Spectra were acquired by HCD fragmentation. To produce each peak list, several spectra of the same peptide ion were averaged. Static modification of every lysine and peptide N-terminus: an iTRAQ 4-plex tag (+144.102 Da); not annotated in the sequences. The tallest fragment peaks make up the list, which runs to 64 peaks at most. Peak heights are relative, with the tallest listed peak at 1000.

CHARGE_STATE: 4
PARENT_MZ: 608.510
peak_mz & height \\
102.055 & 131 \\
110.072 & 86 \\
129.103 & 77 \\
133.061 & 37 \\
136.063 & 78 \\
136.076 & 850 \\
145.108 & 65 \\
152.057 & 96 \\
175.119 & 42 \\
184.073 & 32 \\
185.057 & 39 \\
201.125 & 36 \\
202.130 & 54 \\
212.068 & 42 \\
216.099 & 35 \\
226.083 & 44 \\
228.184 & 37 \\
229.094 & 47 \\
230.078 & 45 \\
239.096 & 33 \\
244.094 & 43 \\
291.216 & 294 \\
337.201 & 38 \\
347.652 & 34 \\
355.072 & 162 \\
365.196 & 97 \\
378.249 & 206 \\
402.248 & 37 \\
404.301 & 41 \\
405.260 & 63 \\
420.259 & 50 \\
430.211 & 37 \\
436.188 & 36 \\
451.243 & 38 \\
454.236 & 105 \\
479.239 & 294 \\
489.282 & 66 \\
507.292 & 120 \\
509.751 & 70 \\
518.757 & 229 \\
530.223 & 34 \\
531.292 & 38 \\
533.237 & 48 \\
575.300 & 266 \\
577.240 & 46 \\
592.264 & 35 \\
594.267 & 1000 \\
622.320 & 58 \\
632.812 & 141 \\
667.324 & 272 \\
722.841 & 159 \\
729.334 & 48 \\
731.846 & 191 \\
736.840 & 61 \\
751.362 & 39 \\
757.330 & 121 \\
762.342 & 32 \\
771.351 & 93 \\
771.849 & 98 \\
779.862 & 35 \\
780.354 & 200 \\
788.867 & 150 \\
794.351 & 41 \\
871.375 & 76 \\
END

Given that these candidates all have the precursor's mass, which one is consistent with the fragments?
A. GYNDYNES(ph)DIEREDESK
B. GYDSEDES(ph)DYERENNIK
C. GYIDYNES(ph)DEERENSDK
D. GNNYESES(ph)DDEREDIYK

Answer: A

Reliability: 0.99
Labelled peaks: 291.22 (y1) | 378.25 (y2) | 507.29 (y3) | 622.32 (y4) | 751.36 (y5) | 454.24 (y6 2+) | 518.76 (y7 2+) | 575.30 (y8 2+) | 632.81 (y9 2+) | 202.13 (b1) | 365.20 (b2) | 479.24 (b3) | 594.27 (b4) | 757.33 (b5) | 871.38 (b6) | 489.28 (y3-H2O) | 509.75 (y7-H2O 2+) | 667.32 (y10-H3PO4 2+) | 731.85 (y11-H3PO4 2+) | 788.87 (y12-H3PO4 2+) | 577.24 (b4-NH3) | 337.20 (a2) | 451.24 (a3) | 729.33 (a5) | 216.10 (internal NE-CO) | 226.08 (internal NE-H2O) | 230.08 (internal ND) | 244.09 (internal NE) | 530.22 (internal ERED) | 102.06 (immonium E) | 136.08 (immonium Y) | 145.11 (whole tag)